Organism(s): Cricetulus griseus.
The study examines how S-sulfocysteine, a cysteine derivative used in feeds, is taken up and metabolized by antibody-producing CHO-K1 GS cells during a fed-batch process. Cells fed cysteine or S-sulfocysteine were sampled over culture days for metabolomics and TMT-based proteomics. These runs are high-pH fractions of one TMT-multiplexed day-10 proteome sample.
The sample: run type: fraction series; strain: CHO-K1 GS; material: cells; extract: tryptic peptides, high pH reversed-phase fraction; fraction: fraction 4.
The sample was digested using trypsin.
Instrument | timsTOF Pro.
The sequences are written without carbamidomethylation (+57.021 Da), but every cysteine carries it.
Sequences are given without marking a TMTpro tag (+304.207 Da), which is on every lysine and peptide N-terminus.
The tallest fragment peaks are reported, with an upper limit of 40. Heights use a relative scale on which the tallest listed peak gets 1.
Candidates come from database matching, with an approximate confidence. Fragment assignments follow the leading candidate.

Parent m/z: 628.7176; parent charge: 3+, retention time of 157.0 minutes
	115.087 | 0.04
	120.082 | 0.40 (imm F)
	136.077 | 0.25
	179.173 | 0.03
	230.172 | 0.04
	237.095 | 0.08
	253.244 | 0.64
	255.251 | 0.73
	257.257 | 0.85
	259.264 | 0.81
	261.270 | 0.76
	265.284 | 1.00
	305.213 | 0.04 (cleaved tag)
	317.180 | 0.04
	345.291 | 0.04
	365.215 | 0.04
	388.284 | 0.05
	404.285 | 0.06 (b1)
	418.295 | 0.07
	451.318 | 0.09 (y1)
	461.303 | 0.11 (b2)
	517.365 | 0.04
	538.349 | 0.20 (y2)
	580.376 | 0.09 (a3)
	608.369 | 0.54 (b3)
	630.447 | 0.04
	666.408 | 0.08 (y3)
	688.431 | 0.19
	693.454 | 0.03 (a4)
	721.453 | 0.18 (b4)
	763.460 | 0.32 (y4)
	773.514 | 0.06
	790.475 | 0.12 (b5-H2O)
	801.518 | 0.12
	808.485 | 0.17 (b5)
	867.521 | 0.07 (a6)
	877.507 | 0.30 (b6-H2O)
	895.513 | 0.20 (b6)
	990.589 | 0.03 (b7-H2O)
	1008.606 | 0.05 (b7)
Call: VGFLSSLLPQSK (0.99)
Modified residues: only the fixed ones
Formula: C75[13C]14H148N16[15N]4O23
Precursor error: -3.6 ppm
Intensity explained: 34%